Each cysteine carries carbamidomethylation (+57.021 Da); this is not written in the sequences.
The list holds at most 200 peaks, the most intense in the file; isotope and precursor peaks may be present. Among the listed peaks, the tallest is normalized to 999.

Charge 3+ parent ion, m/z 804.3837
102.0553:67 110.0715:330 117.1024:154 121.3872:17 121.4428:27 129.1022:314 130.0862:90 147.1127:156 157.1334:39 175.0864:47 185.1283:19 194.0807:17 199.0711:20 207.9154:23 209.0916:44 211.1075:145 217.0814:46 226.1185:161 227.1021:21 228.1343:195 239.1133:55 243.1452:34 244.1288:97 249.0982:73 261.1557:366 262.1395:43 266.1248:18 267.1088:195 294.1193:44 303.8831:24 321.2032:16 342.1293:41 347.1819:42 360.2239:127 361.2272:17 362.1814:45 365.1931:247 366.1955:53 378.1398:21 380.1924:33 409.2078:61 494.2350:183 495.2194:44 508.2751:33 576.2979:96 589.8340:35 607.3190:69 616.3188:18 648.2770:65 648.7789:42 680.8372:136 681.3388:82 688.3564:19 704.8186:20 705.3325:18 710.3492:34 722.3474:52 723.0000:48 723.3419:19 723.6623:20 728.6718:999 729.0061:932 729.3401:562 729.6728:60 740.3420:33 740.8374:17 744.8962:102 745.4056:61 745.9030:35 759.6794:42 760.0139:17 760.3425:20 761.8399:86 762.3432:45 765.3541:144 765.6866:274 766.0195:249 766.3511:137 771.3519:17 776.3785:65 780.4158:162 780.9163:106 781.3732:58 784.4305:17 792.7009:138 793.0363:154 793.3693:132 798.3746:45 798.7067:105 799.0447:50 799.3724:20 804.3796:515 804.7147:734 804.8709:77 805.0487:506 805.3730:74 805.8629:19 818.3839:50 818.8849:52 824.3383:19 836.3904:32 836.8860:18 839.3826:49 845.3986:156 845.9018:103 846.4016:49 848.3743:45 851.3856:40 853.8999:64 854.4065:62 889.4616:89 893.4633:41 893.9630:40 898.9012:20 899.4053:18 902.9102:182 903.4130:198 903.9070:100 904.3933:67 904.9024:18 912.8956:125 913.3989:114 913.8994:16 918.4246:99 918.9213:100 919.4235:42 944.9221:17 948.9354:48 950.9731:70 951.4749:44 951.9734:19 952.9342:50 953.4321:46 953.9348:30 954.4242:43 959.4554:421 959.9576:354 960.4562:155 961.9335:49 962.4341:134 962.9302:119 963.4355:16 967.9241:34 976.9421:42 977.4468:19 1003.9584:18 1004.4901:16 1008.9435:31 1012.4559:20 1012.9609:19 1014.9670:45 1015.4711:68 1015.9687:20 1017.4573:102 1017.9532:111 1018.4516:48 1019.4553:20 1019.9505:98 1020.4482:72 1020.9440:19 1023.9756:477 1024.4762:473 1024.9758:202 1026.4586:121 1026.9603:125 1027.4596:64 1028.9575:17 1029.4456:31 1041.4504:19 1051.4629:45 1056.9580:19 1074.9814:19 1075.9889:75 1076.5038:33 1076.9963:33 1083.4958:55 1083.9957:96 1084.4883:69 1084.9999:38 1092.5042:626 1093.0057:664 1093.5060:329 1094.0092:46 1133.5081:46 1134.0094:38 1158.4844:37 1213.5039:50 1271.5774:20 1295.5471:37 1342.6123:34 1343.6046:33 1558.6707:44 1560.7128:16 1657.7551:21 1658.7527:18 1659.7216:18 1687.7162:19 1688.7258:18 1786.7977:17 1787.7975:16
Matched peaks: [(728.67, "y(19)^3+"), (729.01, "y(19)^3+ M+1"), (804.71, "precursor^3+ M+1"), (1093.01, "y(19)^2+ M+1"), (1092.50, "y(19)^2+"), (729.34, "y(19)^3+ M+2"), (804.38, "precursor^3+"), (805.05, "precursor^3+ M+2"), (1023.98, "y(18)^2+"), (1024.48, "y(18)^2+ M+1"), (959.46, "y(17)^2+"), (261.16, "y(2)"), (959.96, "y(17)^2+ M+1"), (110.07, "immonium H"), (1093.51, "y(19)^2+ M+2"), (129.10, "y(1)-18"), (365.19, "b(3)"), (1024.98, "y(18)^2+ M+2"), (903.41, "y(16)^2+ M+1"), (228.13, "b(2)"), (267.11, "HE internal"), (494.24, "b(4)"), (902.91, "y(16)^2+"), (845.40, "y(15)^2+"), (147.11, "y(1)"), (960.46, "y(17)^2+ M+2"), (211.11, "b(2)-17"), (680.84, "y(12)^2+"), (360.22, "y(3)"), (1026.96, "b(18)^2+ M+1"), (1026.46, "b(18)^2+"), (1017.95, "b(18)-18^2+ M+1"), (798.71, "precursor-17^3+"), (845.90, "y(15)^2+ M+1"), (1017.46, "b(18)-18^2+"), (918.92, "b(16)^2+ M+1"), (903.91, "y(16)^2+ M+2"), (918.42, "b(16)^2+"), (244.13, "y(2)-17"), (1084.00, "y(19)-17^2+"), (576.30, "y(5)"), (130.09, "y(1)-17"), (889.46, "y(8)"), (761.84, "b(13)^2+"), (681.34, "y(12)^2+ M+1"), (1075.99, "b(19)^2+"), (249.10, "HE-18 internal"), (1084.49, "y(19)-17^2+ M+1"), (607.32, "b(5)"), (1015.47, "y(18)-17^2+"), (102.06, "immonium E"), (776.38, "y(7)"), (853.90, "b(15)^2+"), (1027.46, "b(18)^2+ M+2"), (854.41, "b(15)^2+ M+1"), (729.67, "y(19)^3+ M+3"), (239.11, "HE-28 internal"), (1083.50, "y(19)-18^2+"), (366.20, "b(3) M+1"), (818.88, "b(14)^2+ M+1"), (722.35, "b(6)"), (799.04, "precursor-17^3+ M+1"), (952.93, "b(17)-18^2+"), (818.38, "b(14)^2+"), (961.93, "b(17)^2+"), (846.40, "y(15)^2+ M+2"), (1018.45, "b(18)-18^2+ M+2"), (217.08, "ES internal"), (1094.01, "y(19)^2+ M+3"), (953.43, "b(17)-18^2+ M+1"), (362.18, "HEL-18 internal"), (1051.46, "b(9)"), (762.34, "b(13)^2+ M+1"), (798.37, "precursor-18^3+"), (1014.97, "y(18)-18^2+"), (495.22, "HELD internal"), (347.18, "b(3)-18"), (919.42, "b(16)^2+ M+2"), (851.39, "b(7)"), (157.13, "IA-28 internal"), (243.15, "y(2)-18"), (380.19, "HEL internal"), (836.39, "y(15)-18^2+"), (953.93, "b(17)-18^2+ M+2"), (199.07, "ES-18 internal"), (1015.97, "y(18)-17^2+ M+1"), (799.37, "precursor-17^3+ M+2"), (185.13, "IA internal"), (616.32, "y(11)^2+"), (836.89, "y(15)-18^2+ M+1"), (266.12, "QH internal"), (1786.80, "y(16)-18"), (361.23, "y(3) M+1"), (1787.80, "y(16)-18 M+1"), (1004.49, "y(9)")]
Peptide candidates:
1) VQHELDEAEERADIAESQ[Deamidated]VNK	0.95
Modifications: deamidation on Q18 | Elemental formula: C99H159N29O41 | Precursor mass error: +1.8 ppm | Matched intensity: 73% | Bond coverage: 17 of 20 | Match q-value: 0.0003 | Stretches of unproven order: V1-Q2, A8-E9, R11-A12

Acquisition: Source species: Homo sapiens. Sample conditions: material: right atrium biopsy; clinical group: mitral valve regurgitation; fraction: 5. Protein cleavage by trypsin. MS2 spectra: HCD, acquired on Q Exactive.